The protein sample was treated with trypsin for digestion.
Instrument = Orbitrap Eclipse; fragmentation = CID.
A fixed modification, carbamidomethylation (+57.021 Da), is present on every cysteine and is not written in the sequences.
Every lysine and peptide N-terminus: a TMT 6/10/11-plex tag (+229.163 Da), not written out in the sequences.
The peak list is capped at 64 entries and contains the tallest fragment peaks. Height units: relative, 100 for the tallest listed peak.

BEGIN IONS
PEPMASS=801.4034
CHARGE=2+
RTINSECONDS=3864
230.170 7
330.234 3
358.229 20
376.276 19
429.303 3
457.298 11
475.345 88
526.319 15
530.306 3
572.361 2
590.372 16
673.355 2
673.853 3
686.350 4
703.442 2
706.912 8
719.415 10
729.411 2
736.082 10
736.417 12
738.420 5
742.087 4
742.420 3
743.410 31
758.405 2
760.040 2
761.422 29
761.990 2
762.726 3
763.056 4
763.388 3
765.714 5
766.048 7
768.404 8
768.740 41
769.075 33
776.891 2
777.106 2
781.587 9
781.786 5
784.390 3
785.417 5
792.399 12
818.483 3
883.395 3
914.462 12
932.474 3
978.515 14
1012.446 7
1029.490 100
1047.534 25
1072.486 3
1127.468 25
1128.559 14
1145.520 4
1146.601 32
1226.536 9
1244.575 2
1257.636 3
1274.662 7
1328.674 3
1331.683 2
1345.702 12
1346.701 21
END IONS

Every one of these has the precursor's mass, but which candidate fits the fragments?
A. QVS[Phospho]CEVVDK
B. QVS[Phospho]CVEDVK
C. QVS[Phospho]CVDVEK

QVS[Phospho]CVEDVK, labeled B. Matched fragment ions of the b and y series: 10 for A, 14 for B and 10 for C.

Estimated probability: 0.99
Matched peaks:
1029.49	b7-H3PO4
475.35	y2
1146.60	y8-H3PO4
1047.53	y7-H3PO4
1127.47	b7
358.23	b1
376.28	y1
590.37	y3
526.32	b3-H3PO4
1128.56	b8-H3PO4
978.52	y6
914.46	b6-H3PO4
792.40	prec-H2O^2
457.30	b2
719.42	y4
1226.54	b8
1012.45	b6
230.17	cleaved tag
785.42	b5-H3PO4
686.35	b4-H3PO4
1145.52	y7
330.23	a1
818.48	y5
883.40	b5
429.30	a2
1244.58	y8
572.36	y3-H2O